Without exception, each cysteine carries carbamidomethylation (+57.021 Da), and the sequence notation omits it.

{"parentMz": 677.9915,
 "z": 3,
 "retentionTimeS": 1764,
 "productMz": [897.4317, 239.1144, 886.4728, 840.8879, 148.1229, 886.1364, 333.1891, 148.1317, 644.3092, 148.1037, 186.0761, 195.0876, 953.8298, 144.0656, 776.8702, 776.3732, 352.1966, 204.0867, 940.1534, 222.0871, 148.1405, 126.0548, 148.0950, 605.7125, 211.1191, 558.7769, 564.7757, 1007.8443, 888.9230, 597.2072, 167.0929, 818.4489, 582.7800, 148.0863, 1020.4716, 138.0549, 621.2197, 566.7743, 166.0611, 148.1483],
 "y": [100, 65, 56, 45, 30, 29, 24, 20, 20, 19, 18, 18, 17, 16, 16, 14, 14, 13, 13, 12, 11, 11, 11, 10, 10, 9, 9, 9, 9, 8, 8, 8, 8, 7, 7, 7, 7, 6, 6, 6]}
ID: THLENNRFGGSGSQVDSAR
Reliability: 90%
Alternative assignments: none
Modifications: none
Molecular formula: C82H130N30O31
Theoretical neutral mass: 2030.9518 Da
Backbone bonds with an ion: 6 of 18
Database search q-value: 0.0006
Stretches of unproven order: N5-F8, G9-D16, S17-R19
Ions assigned: 211.12 a2, 239.11 b2, 333.19 y3, 352.20 b3, 644.31 y18^3+, 776.37 y15^2+, 776.87 y15^2+ isotope, 840.89 y16^2+, 888.92 y17-NH3^2+, 897.43 y17^2+, 1020.47 y11

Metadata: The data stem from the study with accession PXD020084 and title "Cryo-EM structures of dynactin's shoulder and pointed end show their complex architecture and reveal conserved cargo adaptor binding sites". Sample: Homo sapiens. Sample conditions: run type: fraction series; material: purified dynactin complex from brain; treatment: BS3 crosslinking; dose: 1.5 mM BS3; time: 2 hours crosslinking at 4 °C; extract: strong cation exchange crosslink enrichment; fraction: SCX fractions 22-23. Digestion: trypsin. Recorded on Orbitrap Fusion Lumos.